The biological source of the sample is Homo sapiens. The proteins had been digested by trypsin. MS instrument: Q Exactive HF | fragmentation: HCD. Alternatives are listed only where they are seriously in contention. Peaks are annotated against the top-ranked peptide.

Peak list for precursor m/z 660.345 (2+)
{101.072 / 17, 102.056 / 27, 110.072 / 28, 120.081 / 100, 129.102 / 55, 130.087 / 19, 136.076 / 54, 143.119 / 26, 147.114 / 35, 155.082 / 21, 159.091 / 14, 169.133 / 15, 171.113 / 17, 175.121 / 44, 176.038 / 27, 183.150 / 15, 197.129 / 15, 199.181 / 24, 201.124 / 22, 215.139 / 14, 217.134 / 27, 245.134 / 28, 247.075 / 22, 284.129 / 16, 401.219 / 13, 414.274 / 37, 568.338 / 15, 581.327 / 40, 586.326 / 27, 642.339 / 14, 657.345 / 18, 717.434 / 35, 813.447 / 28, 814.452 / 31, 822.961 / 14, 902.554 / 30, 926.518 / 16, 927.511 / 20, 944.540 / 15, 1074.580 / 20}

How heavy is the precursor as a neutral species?
A neutral mass of 1318.675 Da follows from (m/z − 1.00728) × 2.

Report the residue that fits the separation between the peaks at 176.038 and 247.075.
A residue mass of 71.037, that of alanine (A), matches the observed gap of 71.037.

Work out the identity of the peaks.
147.114 is y1 +K; 414.274 is y4 +GPL; 717.434 is y7 +GFV; 176.038 is b1 +[+27.9949]-M[+15.9949]; 247.075 is b2 +A; 129.102 is y1-H2O; 130.087 is y1-NH3; 401.219 is internal FVGP; 102.056 is immonium E; 120.081 is immonium F

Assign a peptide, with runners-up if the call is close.
* [+27.9949]-M[+15.9949]AENLGFVGPLK - 90%

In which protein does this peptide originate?
Succinate--CoA ligase [GDP-forming] subunit beta, mitochondrial (SUCLG2, Q96I99), residues 207 to 218.

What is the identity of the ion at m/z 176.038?
The identity of the m/z 176.038 peak is b1: the first residue (M), charge 1+.